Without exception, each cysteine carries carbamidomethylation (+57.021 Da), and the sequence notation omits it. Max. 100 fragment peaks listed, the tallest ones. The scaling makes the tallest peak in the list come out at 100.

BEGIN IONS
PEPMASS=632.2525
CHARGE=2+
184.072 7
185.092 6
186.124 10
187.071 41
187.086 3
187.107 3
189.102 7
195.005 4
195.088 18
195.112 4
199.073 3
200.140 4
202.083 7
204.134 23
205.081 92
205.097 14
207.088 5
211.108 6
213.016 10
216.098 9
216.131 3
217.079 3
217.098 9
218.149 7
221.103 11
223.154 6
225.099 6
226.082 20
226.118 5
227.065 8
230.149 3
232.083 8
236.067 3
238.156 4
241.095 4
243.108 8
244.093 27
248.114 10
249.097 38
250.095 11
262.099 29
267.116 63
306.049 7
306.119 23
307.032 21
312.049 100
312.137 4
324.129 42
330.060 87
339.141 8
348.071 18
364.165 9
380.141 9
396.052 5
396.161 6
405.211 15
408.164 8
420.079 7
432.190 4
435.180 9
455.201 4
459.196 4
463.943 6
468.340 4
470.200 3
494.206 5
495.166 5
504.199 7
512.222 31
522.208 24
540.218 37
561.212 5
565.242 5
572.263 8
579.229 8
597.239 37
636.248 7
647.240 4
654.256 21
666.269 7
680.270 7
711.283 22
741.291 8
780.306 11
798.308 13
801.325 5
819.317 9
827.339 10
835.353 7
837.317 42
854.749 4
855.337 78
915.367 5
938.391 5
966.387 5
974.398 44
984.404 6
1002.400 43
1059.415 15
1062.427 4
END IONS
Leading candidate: GGSGGSHGGGSGFGGE, probability 0.99
Mods: none; Elemental formula: C49H70N18O22; Monoisotopic mass: 1262.4912 Da; Mass error: -0.6 ppm; Intensity explained: 41%; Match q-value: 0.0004; Source protein: Keratin, type I cytoskeletal 9 (KRT9, P35527); Position in protein: 580-595; Organism: Homo sapiens; Observed mass: 1262.490 Da; Specificity: one end was not made by the enzyme; Residues the ladder does not order: G1-S3, G4-H7, G15-E16
Peak identities: 184.072 b3-H2O+, 187.071 y2-H2O+, 202.083 b3+, 205.081 y2+, 241.095 b4-H2O+, 244.093 y3-H2O+, 262.099 y3+, 339.141 int. GGSH, 494.206 y12-H2O++, 512.222 a7+, 522.208 b7-H2O+, 540.218 b7+, 579.229 b8-H2O+, 597.239 b8+, 636.248 b9-H2O+, 654.256 b9+, 711.283 b10+, 780.306 b11-H2O+, 798.308 b11+, 827.339 a12+, 837.317 b12-H2O+, 855.337 b12+, 984.404 b13-H2O+, 1002.400 b13+, 1059.415 b14+, 1062.427 y13+

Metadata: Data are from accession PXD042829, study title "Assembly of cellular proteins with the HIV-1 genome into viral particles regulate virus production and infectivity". In terms of species, the sample is from Homo sapiens. Recorded for this sample: strain: SupT1; material: virion RNA interactome capture eluate (oligo(dT) capture of purified viral particles). Protein cleavage by trypsin. Acquired on Q Exactive. These are deconvoluted peaks, so an ion of higher charge, the precursor included, can appear at its 1+ m/z.